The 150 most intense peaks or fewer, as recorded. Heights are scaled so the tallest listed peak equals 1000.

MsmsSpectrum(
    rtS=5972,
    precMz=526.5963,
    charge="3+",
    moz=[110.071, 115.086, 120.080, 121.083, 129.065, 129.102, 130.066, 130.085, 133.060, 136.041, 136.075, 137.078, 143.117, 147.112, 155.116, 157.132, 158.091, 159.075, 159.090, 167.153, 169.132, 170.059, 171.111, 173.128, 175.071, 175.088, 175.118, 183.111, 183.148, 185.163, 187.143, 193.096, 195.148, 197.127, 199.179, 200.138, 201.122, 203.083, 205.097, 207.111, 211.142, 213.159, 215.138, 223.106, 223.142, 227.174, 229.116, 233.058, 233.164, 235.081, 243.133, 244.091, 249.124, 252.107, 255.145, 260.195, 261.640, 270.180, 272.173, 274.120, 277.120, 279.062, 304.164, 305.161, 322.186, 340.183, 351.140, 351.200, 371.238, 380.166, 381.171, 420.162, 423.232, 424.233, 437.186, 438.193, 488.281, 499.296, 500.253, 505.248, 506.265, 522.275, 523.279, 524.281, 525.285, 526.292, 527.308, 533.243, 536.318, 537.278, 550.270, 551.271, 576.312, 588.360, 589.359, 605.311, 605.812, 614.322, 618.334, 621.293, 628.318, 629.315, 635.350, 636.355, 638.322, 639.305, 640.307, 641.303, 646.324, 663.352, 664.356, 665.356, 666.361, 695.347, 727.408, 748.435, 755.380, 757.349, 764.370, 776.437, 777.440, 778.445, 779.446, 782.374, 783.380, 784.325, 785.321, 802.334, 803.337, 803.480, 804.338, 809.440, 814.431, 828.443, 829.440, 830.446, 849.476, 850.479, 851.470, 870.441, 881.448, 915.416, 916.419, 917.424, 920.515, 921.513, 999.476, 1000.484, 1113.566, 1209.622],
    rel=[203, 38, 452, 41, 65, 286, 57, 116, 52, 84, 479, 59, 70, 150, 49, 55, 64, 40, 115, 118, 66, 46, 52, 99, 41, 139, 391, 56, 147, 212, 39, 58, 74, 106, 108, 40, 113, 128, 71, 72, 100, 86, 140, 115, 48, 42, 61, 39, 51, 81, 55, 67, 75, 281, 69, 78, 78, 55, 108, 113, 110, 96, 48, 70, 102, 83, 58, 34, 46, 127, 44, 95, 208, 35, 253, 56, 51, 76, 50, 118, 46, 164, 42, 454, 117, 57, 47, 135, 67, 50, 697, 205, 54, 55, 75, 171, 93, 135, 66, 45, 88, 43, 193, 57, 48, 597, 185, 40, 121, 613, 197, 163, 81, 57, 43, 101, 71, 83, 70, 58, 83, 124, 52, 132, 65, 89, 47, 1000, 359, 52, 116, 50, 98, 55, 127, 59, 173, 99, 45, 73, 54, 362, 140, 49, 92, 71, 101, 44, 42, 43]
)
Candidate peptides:
  NHQGLLLM(diox)DTTFR	probable, 90%
Chemical formula: C67H108N20O22S | Monoisotopic mass: 1576.7668 Da | Precursor error: +0.2 ppm | Cleavages seen: 11 of 12 | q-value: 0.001 | Order not fixed by the main ion series: N1-H2
Annotation: 110.071 [imm(H)], 120.080 [imm(F)], 121.083 [imm(F) isotope], 143.117 [internal GL-CO], 158.091 [y1-NH3], 171.111 [internal GL], 175.118 [y1], 199.179 [internal LL-CO], 227.174 [internal LL], 235.081 [b2-NH3], 249.124 [internal TF], 252.107 [b2], 277.120 [internal LM(diox)], 279.062 [internal M(diox)D], 305.161 [y2-NH3], 322.186 [y2], 380.166 [b3], 381.171 [b3 isotope], 420.162 [b4-NH3], 423.232 [y3], 424.233 [y3 isotope], 437.186 [b4], 438.193 [b4 isotope], 506.265 [y4-H2O], 522.275 [a5], 523.279 [a5 isotope], 524.281 [y4], 525.285 [y4 isotope], 526.292 [y4 2nd isotope], 533.243 [b5-NH3], 550.270 [b5], 551.271 [b5 isotope], 621.293 [y5-H2O], 639.305 [y5], 640.307 [y5 isotope], 646.324 [b6-NH3], 663.352 [b6], 664.356 [b6 isotope], 665.356 [b6 2nd isotope], 666.361 [b6 3rd isotope], 776.437 [b7], 784.325 [y6-H2O], 785.321 [y6-H2O isotope], 802.334 [y6], 803.337 [y6 isotope], 804.338 [y6 2nd isotope], 915.416 [y7], 916.419 [y7 isotope], 917.424 [y7 2nd isotope]

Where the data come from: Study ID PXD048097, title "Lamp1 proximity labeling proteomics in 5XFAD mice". The biological material was derived from Mus musculus. Experimental condition: treatment: proximity labeling with Lamp1 bait. Proteins were digested with trypsin. The mass spectrometer used was Q Exactive, with HCD as the fragmentation method.